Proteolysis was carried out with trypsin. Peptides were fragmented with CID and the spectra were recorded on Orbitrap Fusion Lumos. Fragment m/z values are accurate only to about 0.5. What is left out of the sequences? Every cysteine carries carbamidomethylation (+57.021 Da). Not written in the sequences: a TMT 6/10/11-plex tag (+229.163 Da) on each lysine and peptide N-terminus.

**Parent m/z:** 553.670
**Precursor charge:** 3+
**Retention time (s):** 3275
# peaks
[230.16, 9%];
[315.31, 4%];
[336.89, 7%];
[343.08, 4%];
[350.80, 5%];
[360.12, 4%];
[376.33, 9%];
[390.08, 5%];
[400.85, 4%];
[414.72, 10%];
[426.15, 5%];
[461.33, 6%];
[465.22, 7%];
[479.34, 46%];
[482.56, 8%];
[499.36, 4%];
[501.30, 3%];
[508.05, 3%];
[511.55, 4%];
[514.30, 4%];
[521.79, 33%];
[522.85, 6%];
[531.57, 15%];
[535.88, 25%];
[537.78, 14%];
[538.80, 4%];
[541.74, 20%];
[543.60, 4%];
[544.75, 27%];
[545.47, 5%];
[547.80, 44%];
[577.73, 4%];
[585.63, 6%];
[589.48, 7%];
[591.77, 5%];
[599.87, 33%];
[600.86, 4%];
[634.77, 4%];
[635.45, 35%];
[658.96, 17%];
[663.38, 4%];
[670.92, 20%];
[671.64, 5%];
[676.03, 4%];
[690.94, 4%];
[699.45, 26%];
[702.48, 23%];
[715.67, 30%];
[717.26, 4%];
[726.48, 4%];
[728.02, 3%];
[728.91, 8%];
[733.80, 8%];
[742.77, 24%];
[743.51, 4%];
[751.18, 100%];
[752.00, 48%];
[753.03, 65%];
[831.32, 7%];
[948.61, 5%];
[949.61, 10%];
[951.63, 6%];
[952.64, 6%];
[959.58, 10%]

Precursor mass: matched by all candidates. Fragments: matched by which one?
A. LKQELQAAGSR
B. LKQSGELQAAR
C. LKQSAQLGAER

A. How many b and y ions does each candidate match? 17 for A, 8 for B and 9 for C.

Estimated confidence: confident, 99%
Labelled peaks: 390.08: y4, 461.33: y5, 589.48: y6, 702.48: y7, 831.32: y8, 959.58: y9, 658.96: y10++, 414.72: b3++, 479.34: b4++, 535.88: b5++, 599.87: b6++, 635.45: b7++, 670.92: b8++, 699.45: b9++, 742.77: b10++, 315.31: a1, 547.80: parent-H2O+++